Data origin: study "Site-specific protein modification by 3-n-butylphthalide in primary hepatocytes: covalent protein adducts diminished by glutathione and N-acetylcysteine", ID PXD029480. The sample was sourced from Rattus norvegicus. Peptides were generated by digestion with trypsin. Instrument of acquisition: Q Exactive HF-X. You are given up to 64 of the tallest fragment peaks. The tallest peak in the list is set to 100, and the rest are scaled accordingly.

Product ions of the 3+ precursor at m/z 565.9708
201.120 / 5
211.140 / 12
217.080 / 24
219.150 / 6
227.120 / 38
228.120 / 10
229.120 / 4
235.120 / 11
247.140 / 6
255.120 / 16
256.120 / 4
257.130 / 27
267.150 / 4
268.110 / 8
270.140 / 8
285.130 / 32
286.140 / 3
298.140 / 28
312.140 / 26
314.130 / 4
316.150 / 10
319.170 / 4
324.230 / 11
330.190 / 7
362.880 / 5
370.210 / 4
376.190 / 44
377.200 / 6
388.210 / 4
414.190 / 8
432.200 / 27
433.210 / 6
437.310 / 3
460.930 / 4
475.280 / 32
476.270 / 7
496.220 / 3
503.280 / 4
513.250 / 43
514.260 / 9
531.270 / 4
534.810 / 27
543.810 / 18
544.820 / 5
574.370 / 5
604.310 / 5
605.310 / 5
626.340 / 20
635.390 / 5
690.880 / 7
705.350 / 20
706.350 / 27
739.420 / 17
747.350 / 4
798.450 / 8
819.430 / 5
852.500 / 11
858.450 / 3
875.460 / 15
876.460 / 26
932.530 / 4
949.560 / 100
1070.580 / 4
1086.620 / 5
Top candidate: DTVFFHPLLIHGSGR (0.99)
Modified residues: none | Molecular formula: C79H118N22O20 | Calculated mass: 1694.8893 Da | Protein match: Phytanoyl-CoA dioxygenase, peroxisomal (Phyh, P57093) | Protein's organism: Rattus norvegicus | Neutral mass: 1694.891 Da | Termini: one end was not made by the enzyme | Stretches of unproven order: D1-T2, S13-R15
Ions assigned: {"b2": 217.080, "int(HP)": 235.120, "y5(2+)": 257.130, "b3-H2O": 298.140, "b3": 316.150, "y3": 319.170, "int(PLL)": 324.230, "y7(2+)": 370.210, "y4": 376.190, "int(FFH)": 432.200, "int(PLLI)": 437.310, "y9(2+)": 475.280, "y5-NH3": 496.220, "y5": 513.250, "int(VFFH)": 531.270, "y10-H2O(2+)": 534.810, "y10(2+)": 543.810, "int(PLLIH)": 574.370, "y6": 626.340, "y12(2+)": 690.880, "y7": 739.420, "b6": 747.350, "y8": 852.500, "y9-NH3": 932.530, "y9": 949.560, "b9": 1070.580, "y10": 1086.620}